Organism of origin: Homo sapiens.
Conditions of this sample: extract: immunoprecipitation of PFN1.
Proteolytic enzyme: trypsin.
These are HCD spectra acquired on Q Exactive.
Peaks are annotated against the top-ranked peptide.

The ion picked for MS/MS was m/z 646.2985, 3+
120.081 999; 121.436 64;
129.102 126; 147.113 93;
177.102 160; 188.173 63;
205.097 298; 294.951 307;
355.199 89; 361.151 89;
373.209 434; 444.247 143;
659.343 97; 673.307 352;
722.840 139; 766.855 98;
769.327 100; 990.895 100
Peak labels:
mz,ion
147.113,y(1)+
373.209,y(3)+
444.247,y(4)+
659.343,y(6)+
673.307,y(13)++
722.840,y(14)++
205.097,b(2)+
129.102,y(1)-H2O+
355.199,y(3)-H2O+
177.102,a(2)+
120.081,imm F
Call: FGNSSVGFGSNSHSQAPEK
Probability: 0.90
Competing matches: none
Mods: none; Theoretical neutral mass: 1935.8711 Da; Mass error: +1.3 ppm; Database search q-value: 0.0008; Protein match: BTB/POZ domain-containing protein KCTD20 (KCTD20, Q7Z5Y7); Location: 100-118; Organism: Homo sapiens